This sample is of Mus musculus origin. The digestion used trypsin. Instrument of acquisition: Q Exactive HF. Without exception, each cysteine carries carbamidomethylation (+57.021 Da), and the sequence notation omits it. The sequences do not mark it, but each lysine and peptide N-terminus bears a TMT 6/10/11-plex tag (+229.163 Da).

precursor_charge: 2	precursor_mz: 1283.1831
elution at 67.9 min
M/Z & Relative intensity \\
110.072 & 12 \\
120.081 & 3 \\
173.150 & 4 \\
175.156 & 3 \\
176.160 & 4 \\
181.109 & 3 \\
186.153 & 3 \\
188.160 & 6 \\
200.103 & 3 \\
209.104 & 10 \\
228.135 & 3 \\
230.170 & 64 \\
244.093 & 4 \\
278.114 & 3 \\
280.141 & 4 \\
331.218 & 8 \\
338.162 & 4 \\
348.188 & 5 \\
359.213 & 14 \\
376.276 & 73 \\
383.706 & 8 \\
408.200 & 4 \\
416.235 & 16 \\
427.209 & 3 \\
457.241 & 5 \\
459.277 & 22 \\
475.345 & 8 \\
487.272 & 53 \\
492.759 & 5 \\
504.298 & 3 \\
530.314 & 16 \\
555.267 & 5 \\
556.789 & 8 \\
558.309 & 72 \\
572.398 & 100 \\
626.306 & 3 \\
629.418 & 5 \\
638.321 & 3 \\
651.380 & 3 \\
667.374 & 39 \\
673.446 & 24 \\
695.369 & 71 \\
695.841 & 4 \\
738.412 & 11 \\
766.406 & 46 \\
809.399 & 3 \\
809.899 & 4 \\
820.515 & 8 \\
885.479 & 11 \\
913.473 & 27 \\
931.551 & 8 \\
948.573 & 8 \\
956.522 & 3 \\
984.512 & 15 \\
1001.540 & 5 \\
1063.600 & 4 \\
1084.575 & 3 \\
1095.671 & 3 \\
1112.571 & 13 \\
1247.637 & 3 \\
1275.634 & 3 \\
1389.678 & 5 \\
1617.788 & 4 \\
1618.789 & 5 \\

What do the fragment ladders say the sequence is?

The precursor ion (m/z 1283.1831, charge 2+) has a neutral mass of 2564.352 Da.

y series, reading in from the C-terminus, initial value water plus a proton (19.018):
y1 376.276: +357.258 = K(+229.16)
y2 475.345: +99.069 = V
y3 572.398: +97.053 = P
y4 673.446: +101.048 = T
y5 820.515: +147.069 = F
y6 948.573: +128.058 = Q
y7 1063.600: +115.027 = D
Taking the last y ion from MH+ leaves 1501.76 = an open gap

b-ion ladder, read starting at the N-terminus, from a single proton (1.007):
b1 359.213: +358.206 = E with the terminal +229.16
b2 416.235: +57.022 = G
b3 487.272: +71.037 = A
b4 558.309: +71.037 = A
b5 695.369: +137.060 = H
b6 766.406: +71.037 = A
b7 913.473: +147.067 = F
b8 984.512: +71.039 = A
b9 1112.571: +128.059 = Q
b10 1275.634: +163.063 = Y
b11 1389.678: +114.044 = N
b13 1617.788: +228.110 = tentatively D + L/I, or E + V, or M + P, order unknown

From b 1389.678, y 1063.600 and the neutral mass: 113.09 = L/I

Peptide: EGAAHAFAQYNLDQFTPVK | calculated mass: 2564.343 Da. The masses do not tell L from I, so that choice is not read from the ladders.

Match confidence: confident
Fragment matches: 376.276: y1, 475.345: y2, 572.398: y3, 673.446: y4, 820.515: y5, 948.573: y6, 1063.600: y7, 359.213: b1, 416.235: b2, 487.272: b3, 558.309: b4, 695.369: b5, 766.406: b6, 913.473: b7, 984.512: b8, 1112.571: b9, 556.789: b9 2+, 1275.634: b10, 638.321: b10 2+, 1389.678: b11, 1617.788: b13, 809.399: b13 2+, 931.551: y6-NH3, 331.218: a1, 459.277: a3, 530.314: a4, 667.374: a5, 738.412: a6, 885.479: a7, 956.522: a8, 1084.575: a9, 1247.637: a10, 181.109: int AH-CO, 200.103: int AQ, 209.104: int AH, 228.135: int NL, 244.093: int DQ, 278.114: int YN, 280.141: int AAH, 427.209: int AHAF, 110.072: immonium H, 120.081: immonium F, 230.170: tag ion, 809.899: b13 2+ M+1, 1618.789: b13 M+1